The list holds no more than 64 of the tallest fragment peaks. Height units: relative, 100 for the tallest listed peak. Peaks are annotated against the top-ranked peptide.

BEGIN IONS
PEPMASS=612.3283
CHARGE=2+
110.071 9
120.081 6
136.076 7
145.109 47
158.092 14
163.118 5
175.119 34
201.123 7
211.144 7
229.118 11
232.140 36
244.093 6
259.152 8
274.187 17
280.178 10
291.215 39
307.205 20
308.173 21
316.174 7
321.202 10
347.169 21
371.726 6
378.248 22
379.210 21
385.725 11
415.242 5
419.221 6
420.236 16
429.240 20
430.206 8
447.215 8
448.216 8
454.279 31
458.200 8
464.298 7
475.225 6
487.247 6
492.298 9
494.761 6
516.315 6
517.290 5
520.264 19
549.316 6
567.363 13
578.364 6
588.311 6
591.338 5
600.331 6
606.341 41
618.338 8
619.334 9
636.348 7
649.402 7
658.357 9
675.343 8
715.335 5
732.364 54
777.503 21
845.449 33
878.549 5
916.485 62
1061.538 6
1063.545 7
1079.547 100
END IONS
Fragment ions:
175.12,y1
232.14,y2
475.23,y4
588.31,y5
675.34,y6
732.36,y7
845.45,y8
916.49,y9
308.17,b1
379.21,b2
492.30,b3
549.32,b4
636.35,b5
158.09,y1-NH3
458.20,y4-NH3
715.34,y7-NH3
618.34,b5-H2O
280.18,a1
464.30,a3
136.08,imm. Y
145.11,whole tag
Plausible peptides:
- (itraq4)-YAIGSLNEGR (99%)
Modified residues: an iTRAQ 4-plex tag on the N-terminus | Formula: C50[13C]3H86N15[15N]O17 | Bond coverage: 8 of 9 | Protein match: Short/branched chain specific acyl-CoA dehydrogenase, mitochondrial (Acadsb, Q9DBL1) | Organism: Mus musculus | Precursor neutral mass: 1222.642 Da | Residues whose order the peaks leave open: N7-E8

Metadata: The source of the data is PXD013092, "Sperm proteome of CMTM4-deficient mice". The sample analysed here came from Mus musculus. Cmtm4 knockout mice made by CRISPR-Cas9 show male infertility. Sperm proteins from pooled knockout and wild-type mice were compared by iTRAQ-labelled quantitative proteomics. The sample: material: sperm; itraq mix: Cmtm4 knockout and wild type. Enzyme used for proteolysis: trypsin. The data come from Q Exactive.